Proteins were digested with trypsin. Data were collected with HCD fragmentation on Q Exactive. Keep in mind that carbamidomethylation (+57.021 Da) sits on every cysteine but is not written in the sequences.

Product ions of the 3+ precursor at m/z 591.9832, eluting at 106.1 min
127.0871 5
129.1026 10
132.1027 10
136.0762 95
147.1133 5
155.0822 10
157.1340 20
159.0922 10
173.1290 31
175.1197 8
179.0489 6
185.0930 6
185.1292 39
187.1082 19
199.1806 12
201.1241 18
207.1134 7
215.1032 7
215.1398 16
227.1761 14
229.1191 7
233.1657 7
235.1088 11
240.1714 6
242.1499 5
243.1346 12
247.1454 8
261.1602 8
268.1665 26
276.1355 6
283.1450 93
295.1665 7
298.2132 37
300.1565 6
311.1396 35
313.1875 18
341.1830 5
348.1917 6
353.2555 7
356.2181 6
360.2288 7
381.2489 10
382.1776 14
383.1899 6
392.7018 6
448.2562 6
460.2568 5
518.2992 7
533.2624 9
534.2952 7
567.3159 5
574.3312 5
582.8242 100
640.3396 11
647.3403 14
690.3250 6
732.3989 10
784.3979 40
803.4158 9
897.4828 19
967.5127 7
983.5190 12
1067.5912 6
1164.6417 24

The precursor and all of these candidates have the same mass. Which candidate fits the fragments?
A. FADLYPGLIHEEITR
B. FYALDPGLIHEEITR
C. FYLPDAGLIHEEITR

B. How many b and y ions does each candidate match? 10 for A, 14 for B and 10 for C.

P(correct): 99%
Identified fragments: internal PG-CO 127.0871 | Imm-Y 136.0762 | internal PG 155.0822 | internal AL-CO 157.1340 | y1 175.1197 | internal AL 185.1292 | internal LI-CO 199.1806 | internal LD-CO 201.1241 | internal YA-CO 207.1134 | internal IT 215.1398 | internal LI 227.1761 | internal LD 229.1191 | internal YA 235.1088 | internal EI 243.1346 | internal PGL 268.1665 | a2 283.1450 | internal ALD 300.1565 | b2 311.1396 | internal YAL 348.1917 | internal PGLI 381.2489 | b3 382.1776 | y6^2 392.7018 | y4 518.2992 | y9^2 534.2952 | y10^2 582.8242 | y11^2 640.3396 | y5 647.3403 | y13^2 732.3989 | y6 784.3979 | y7 897.4828 | y9 1067.5912 | y10 1164.6417